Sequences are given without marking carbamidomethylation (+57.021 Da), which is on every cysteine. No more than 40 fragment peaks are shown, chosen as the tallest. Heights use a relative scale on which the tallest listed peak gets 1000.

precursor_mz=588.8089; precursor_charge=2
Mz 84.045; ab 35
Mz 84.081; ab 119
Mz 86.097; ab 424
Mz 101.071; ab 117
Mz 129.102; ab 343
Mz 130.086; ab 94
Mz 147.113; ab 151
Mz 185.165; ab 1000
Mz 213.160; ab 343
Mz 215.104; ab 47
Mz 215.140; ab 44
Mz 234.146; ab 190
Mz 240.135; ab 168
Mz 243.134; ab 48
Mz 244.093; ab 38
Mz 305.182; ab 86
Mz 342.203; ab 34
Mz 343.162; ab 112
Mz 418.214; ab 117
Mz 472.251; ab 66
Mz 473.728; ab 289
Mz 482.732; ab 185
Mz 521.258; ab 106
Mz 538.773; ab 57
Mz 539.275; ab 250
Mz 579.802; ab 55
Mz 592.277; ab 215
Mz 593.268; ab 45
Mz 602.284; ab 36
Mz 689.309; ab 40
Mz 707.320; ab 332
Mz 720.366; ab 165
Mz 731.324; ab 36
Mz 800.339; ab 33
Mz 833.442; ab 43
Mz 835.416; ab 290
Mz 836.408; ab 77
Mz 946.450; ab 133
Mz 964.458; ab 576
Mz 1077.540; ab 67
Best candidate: VIEKDASEASK
How sure: near certain, 99%
Could also be: none close
PTMs: none
Chemical formula: C49H85N13O20
Calculated mass: 1175.6034 Da
Share of listed intensity explained: 81%
Bond coverage: 8 of 10
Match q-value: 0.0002
Precursor neutral mass: 1175.603 Da
Explained peaks: Imm-E-H2O at 84.045, Imm-K-NH3 at 84.081, Imm-L/I at 86.097, y1-H2O at 129.102, y1-NH3 at 130.086, y1 at 147.113, a2 at 185.165, b2 at 213.160, internal IE-CO at 215.140, y2 at 234.146, internal IE at 243.134, y3 at 305.182, b3 at 342.203, y8²⁺ at 418.214, y9-H2O²⁺ at 473.728, y9²⁺ at 482.732, y5 at 521.258, y10²⁺ at 539.275, parent-H2O²⁺ at 579.802, y7-H2O at 689.309, y7 at 707.320, y8 at 835.416, y9-H2O at 946.450, y9 at 964.458, y10 at 1077.540

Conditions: Digest: trypsin. The measurements were made on Q Exactive.